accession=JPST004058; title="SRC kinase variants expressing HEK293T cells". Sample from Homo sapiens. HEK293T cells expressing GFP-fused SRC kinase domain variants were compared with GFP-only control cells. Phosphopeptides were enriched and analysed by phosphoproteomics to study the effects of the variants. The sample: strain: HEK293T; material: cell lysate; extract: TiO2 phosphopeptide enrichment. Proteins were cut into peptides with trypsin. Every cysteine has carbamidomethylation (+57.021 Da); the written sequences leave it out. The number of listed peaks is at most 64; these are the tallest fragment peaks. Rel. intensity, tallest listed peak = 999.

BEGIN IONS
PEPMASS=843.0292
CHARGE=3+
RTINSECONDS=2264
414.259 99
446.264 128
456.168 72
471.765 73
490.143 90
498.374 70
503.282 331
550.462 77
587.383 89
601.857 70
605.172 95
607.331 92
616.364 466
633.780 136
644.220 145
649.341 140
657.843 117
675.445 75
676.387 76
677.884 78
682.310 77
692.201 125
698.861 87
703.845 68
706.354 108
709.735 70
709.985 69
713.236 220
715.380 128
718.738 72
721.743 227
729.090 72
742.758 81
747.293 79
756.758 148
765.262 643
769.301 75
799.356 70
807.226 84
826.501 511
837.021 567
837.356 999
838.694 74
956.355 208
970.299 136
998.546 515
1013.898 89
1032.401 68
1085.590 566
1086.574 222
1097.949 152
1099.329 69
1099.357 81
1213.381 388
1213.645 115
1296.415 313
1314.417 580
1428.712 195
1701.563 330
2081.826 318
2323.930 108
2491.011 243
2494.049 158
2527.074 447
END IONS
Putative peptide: HGS[Phospho]GADSDYENTQSGDPLLGLEGK (favoured, 75%) / HGSGADSDY[Phospho]ENTQSGDPLLGLEGK (outside chance, 25%)
Source protein: ARF GTPase-activating protein GIT1 (GIT1, Q9Y2X7)
Labelled peaks (best match): 837.356 = precursor-NH3+++, 765.262 = b14++, 1314.417 = b12+, 837.021 = precursor-H2O+++, 1085.590 = y11+, 998.546 = y10+, 826.501 = y8+, 616.364 = y6+, 2527.074 = precursor+, 1213.381 = b11+, 503.282 = y5+, 1701.563 = b16+, 2081.826 = b20+, 1296.415 = b12-H2O+, 721.743 = b13++, 713.236 = b13-NH3++, 956.355 = b18++, 1428.712 = y14+, 1097.949 = b21++, 756.758 = b14-NH3++, 649.341 = y13-NH3++, 970.299 = b9+, 446.264 = y4+, 692.201 = b7+, 657.843 = y13++, 1213.645 = y12+, 706.354 = y14-NH3++, 2323.930 = b22+, 605.172 = b6+, 607.331 = y12++, 490.143 = b5+, 807.226 = b8+, 1099.329 = b10+, 1032.401 = b20-H2O++